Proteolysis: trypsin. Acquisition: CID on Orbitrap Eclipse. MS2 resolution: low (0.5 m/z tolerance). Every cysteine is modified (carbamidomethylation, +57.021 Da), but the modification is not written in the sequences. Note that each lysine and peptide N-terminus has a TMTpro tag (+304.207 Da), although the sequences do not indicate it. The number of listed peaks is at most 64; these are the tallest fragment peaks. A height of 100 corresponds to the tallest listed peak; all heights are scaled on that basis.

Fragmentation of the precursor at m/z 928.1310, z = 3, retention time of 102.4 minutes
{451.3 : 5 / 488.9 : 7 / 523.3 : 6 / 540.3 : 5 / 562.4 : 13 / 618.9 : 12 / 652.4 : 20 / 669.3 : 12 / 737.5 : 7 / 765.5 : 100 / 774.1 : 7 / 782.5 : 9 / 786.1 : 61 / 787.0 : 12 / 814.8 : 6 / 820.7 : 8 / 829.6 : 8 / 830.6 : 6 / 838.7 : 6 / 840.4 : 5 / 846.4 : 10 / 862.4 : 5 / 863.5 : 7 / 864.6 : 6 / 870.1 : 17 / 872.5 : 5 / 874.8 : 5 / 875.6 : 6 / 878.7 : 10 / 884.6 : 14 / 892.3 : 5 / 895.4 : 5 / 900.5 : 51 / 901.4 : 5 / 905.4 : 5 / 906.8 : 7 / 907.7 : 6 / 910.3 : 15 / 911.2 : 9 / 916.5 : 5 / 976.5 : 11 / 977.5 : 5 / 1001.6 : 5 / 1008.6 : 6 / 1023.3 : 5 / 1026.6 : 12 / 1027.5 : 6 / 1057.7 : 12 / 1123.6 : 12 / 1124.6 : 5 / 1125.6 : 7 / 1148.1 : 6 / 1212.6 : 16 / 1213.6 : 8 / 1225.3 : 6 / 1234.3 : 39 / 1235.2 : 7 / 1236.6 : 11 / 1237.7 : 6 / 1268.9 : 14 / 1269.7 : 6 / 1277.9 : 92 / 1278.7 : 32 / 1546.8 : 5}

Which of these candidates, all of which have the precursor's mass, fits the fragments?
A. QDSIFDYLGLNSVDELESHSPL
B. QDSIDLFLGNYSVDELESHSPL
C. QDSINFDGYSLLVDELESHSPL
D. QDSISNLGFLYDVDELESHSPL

Option B, QDSIDLFLGNYSVDELESHSPL. Matched b and y ions per candidate: 10 for A, 16 for B, 11 for C and 8 for D.

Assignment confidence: 0.99
Explained peaks:
y5: 540.3
y6: 669.3
y7: 782.5
y9: 1026.6
y10: 1125.6
y11: 1212.6
y14: 1546.8
y14^2: 774.1
b5: 863.5
b6: 976.5
b7: 1123.6
b7^2: 562.4
b8: 1236.6
b8^2: 618.9
b11^2: 786.1
b12^2: 829.6
b16^2: 1057.7
b19^2: 1234.3
b20^2: 1277.9
y9-H2O: 1008.6
b5-NH3: 846.4
b12-H2O^2: 820.7
b13-H2O^2: 870.1
b6 M+1: 977.5
y9 M+1: 1027.5
b7 M+1: 1124.6
y11 M+1: 1213.6
b8 M+1: 1237.7